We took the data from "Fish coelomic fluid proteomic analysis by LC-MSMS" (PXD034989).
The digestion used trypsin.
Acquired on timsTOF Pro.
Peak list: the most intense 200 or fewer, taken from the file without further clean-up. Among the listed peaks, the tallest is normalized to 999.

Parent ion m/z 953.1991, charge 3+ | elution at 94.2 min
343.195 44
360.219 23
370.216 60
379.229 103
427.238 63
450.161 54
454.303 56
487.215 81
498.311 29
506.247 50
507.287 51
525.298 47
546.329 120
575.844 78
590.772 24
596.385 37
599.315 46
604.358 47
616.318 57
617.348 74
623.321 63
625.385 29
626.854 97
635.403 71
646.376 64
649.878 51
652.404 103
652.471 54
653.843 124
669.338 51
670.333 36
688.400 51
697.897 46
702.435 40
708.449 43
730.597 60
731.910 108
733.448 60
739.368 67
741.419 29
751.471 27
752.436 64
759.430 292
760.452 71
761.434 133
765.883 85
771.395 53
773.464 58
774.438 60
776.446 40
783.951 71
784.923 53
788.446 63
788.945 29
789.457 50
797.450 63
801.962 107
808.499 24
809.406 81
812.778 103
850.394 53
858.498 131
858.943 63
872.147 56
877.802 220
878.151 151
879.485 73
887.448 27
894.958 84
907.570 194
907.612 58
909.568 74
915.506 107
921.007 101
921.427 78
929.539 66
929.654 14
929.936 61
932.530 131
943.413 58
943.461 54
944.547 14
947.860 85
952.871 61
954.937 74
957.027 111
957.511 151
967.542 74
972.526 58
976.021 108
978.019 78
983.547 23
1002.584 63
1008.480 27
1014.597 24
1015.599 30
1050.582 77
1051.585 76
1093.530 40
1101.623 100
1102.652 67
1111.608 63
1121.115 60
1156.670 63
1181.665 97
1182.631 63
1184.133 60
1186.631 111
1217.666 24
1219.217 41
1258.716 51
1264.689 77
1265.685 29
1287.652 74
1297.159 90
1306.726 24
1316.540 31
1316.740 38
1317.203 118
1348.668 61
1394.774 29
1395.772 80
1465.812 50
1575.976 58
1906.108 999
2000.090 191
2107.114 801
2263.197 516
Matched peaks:
ion	m/z
y21	2107.114
y8	759.430
b9	907.570
b19	2000.090
y9	858.498
y5	546.329
b14-H2O 2+	731.910
y19 2+	976.021
b6	652.404
b17-NH3 2+	921.007
y12	1101.623
y13	1264.689
y6	617.348
y10	929.539
b15-H2O 2+	788.446
b15 2+	797.450
b22 2+	1121.115
y7	688.400
int(PTAVGV)	525.298
y3-NH3	343.195
y8-H2O	741.419
b15-H2O 2+ 13C	788.945
y13 13C	1265.685
b7	751.471
b8	808.499
b26 2+	1306.726
y3	360.219
y11-NH3	983.547
Call: RILPTAVGVPM[Oxidation]ELSLYTAAVAAASVNVK
Confidence in the match: 90%
Molecular formula: C128H217N33O38S
Precursor error: -1.0 ppm
Explained intensity: 27%